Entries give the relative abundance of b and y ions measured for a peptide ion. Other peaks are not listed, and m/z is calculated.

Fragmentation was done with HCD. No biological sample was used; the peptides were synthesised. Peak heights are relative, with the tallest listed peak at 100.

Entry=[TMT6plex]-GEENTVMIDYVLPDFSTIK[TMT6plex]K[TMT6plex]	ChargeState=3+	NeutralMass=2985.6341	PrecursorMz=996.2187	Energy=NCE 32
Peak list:
367.270/4[y2^2+] 376.276/18[y1] 416.234/4[b2] 423.812/2[y3^2+] 474.336/6[y4^2+] 517.852/6[y5^2+] 545.277/5[b3] 591.387/44[y6^2+] 659.320/7[b4] 697.426/100[y8^2+]
733.534/15[y2] 753.968/37[y9^2+] 760.367/19[b5] 803.503/8[y10^2+] 846.618/4[y3] 859.436/57[b6] 885.034/14[y11^2+] 942.548/7[y12^2+] 947.665/6[y4] 990.476/37[b7]
999.090/3[y13^2+] 1034.697/12[y5] 1064.610/2[y14^2+] 1103.560/13[b8] 1181.766/7[y6] 1218.587/35[b9] 1296.793/4[y7] 1381.651/9[b10] 1393.846/62[y8] 1480.719/11[b11]
1506.930/8[y9] 1593.803/8[b12] 1605.998/3[y10]

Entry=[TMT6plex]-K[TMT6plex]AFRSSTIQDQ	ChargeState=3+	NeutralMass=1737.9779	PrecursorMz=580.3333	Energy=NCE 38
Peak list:
147.076/100[y1] 262.103/70[y2] 294.218/12[b1^2+] 329.736/5[b2^2+] 390.162/7[y3] 403.270/4[b3^2+] 481.321/10[b4^2+] 524.837/3[b5^2+] 568.353/11[b6^2+] 587.428/7[b1]
618.877/79[b7^2+] 675.419/52[b8^2+] 739.448/38[b9^2+] 796.962/40[b10^2+] 1236.746/3[b7] 1349.831/3[b8]

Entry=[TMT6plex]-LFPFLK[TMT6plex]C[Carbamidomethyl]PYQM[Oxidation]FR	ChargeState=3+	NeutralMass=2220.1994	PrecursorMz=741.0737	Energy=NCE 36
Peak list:
175.119/34[y1] 322.187/14[y2] 343.254/100[b1] 469.223/1[y3] 490.323/92[b2] 587.375/3[b3] 597.281/3[y4] 602.897/52[b6^2+] 682.912/57[b7^2+] 687.847/3[y8^2+]
731.438/3[b8^2+] 734.444/19[b4] 744.389/1[y9^2+] 812.970/25[b9^2+] 817.923/1[y10^2+] 847.528/14[b5] 857.397/10[y6] 866.449/19[y11^2+] 876.999/29[b10^2+] 939.983/13[y12^2+]
950.517/4[b11^2+] 1017.428/8[y7] 1024.051/4[b12^2+] 1204.786/1[b6] 1374.686/1[y8]